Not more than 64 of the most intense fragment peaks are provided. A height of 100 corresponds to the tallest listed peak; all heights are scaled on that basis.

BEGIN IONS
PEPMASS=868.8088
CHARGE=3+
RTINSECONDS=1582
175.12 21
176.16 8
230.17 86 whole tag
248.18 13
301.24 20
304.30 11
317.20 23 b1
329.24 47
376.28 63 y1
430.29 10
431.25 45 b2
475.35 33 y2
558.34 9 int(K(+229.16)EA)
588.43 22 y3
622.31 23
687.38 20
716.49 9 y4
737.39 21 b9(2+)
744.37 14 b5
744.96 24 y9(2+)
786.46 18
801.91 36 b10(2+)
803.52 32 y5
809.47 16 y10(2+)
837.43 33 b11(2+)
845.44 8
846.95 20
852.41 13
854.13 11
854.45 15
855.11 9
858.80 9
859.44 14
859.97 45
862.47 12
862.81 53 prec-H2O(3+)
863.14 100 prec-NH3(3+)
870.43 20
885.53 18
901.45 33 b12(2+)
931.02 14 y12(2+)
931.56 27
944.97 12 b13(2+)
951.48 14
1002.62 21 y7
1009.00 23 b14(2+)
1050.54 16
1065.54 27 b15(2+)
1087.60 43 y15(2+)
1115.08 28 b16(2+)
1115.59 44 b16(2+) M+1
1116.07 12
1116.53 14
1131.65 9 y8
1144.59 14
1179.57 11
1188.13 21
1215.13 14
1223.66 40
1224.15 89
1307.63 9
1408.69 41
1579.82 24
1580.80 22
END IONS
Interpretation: (+229.16)-SNPSENEEK(+229.16)EAQSQLVK(+229.16) (prob. 99%)
Chemical formula: C102[13C]12H189N26[15N]3O39; Share of listed intensity explained: 54%; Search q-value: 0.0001; Organism: Rattus norvegicus; Neutral mass: 2603.405 Da

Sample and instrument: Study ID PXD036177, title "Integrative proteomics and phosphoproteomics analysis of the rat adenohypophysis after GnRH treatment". Biological source: Rattus norvegicus. Cleavage enzyme: trypsin. Instrument and fragmentation method: Q Exactive HF, HCD.